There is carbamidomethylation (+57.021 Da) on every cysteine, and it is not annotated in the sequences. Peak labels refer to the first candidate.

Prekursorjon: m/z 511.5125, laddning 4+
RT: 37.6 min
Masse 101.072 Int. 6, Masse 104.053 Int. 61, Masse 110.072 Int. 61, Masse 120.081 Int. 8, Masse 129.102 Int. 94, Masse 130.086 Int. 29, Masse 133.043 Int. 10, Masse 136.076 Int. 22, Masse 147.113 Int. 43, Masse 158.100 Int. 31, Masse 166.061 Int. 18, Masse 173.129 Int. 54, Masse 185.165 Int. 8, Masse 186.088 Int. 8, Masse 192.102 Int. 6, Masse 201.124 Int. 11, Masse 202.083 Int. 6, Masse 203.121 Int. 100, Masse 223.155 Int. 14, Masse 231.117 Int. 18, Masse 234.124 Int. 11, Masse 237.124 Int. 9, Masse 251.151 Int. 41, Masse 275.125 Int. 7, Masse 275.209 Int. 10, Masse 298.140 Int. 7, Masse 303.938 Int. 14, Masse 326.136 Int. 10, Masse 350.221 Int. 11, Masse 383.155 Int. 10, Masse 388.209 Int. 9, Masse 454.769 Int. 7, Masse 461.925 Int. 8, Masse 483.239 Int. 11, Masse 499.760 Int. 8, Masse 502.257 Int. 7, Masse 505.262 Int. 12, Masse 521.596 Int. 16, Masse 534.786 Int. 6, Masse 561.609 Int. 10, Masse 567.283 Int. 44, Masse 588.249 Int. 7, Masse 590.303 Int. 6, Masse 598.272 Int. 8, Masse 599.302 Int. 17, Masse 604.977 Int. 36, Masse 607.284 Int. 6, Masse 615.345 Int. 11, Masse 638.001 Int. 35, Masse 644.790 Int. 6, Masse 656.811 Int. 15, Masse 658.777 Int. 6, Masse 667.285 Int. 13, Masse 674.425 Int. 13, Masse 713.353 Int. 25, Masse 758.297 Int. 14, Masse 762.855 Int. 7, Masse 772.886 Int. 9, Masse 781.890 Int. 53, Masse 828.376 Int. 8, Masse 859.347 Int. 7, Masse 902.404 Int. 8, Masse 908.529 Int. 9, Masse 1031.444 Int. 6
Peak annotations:
m/z 147.113: y1 +K
m/z 275.209: y2 +K
m/z 674.425: y6
m/z 908.529: y8 +PH
m/z 454.769: y8^2+
m/z 534.786: y9^2+ +C
m/z 599.302: y10^2+ +E
m/z 656.811: y11^2+ +D
m/z 713.353: y12^2+ +L
m/z 781.890: y13^2+ +H
m/z 521.596: y13^3+
m/z 567.283: y14^3+ +H
m/z 604.977: y15^3+ +I
m/z 638.001: y16^3+ +V
m/z 231.117: b2 +MV
m/z 828.376: b14^2+
m/z 129.102: y1-H2O
m/z 130.086: y1-NH3
m/z 590.303: y10-H2O^2+
m/z 772.886: y13-H2O^2+
m/z 203.121: a2
m/z 223.155: internal IH-CO
m/z 251.151: internal IH
m/z 275.125: internal HH
m/z 350.221: internal VIH
m/z 388.209: internal IHH
m/z 101.072: Imm-Q
m/z 104.053: Imm-M
m/z 110.072: Imm-H
m/z 133.043: Imm-C(cam)
Leading candidate: MVIHHLDECPHSQALKK, probability 99%
Mods: only the fixed ones
Elemental formula: C88H143N27O25S2
Share of listed intensity explained: 68%
Backbone bonds with an ion: 13 of 16
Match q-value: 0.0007
Source protein: Anterior gradient protein 2 homolog (Agr2, O88312)
Position in protein: 73-89
Taxon: Mus musculus
Measured neutral mass: 2042.021 Da
Peptide ends: one end was not made by the enzyme
Order taken from the database: P10-H11, S12-A14

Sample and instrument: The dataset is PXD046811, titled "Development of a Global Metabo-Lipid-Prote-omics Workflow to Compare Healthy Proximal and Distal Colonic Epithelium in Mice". The sample under study is from Mus musculus. Sample conditions: genotype: wild type; health: healthy. Protein cleavage by trypsin. Spectra from Q Exactive HF-X, fragmentation method HCD.